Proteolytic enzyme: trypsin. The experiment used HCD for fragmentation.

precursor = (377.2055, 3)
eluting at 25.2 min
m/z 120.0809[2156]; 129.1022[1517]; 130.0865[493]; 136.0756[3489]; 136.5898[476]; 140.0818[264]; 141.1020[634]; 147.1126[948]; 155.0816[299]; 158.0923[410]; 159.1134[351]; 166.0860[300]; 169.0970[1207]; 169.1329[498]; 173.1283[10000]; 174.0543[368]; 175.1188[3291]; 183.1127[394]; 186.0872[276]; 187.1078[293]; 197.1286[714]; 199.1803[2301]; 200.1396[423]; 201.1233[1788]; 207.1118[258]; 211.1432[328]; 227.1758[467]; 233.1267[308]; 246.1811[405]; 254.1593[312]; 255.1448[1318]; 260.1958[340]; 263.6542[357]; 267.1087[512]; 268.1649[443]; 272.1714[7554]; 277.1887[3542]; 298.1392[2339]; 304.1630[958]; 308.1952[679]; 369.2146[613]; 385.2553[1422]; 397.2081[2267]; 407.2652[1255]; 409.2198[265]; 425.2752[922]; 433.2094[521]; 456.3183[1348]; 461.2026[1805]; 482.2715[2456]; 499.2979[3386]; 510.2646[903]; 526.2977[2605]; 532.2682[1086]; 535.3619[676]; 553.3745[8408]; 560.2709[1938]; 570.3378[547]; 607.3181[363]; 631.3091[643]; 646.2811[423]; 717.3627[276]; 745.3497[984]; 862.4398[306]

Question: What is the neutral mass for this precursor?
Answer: 1128.595 Da, which is the difference m/z − 1.00728 multiplied by 3.

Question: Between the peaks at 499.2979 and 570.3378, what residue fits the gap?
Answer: Peak-to-peak difference 71.0399; matches alanine (A), residue mass 71.0371.

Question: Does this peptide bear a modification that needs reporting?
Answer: The answer is no.

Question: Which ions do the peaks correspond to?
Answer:
272.1714: y(2)
136.0756: imm Y
499.2979: y(4)
175.1188: y(1)
482.2715: y(4)-17
298.1392: int PAE
397.2081: b(4)
560.2709: b(5)
461.2026: int PAEY
385.2553: y(3)
255.1448: y(2)-17
745.3497: b(7)
197.1286: b(2)
631.3091: b(6)
369.2146: a(4)
570.3378: y(5)
169.1329: a(2)
136.5898: y(2)^2
268.1649: b(3)
646.2811: int PAEYAN
158.0923: y(1)-17
254.1593: y(2)-18
862.4398: y(7)

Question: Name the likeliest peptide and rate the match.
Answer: VPAEYANLPR
Confidence in the match: 99%

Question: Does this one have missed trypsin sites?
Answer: None present.

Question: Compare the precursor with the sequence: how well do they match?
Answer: That is an error of +1.7 ppm, since the calculated m/z is 377.2049.

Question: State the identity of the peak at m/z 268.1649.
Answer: That's b(3) at m/z 268.1649, in other words the first 3 residues (VPA), charge 1+.

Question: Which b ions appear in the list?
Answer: b2, b3, b4, b5, b6 and b7.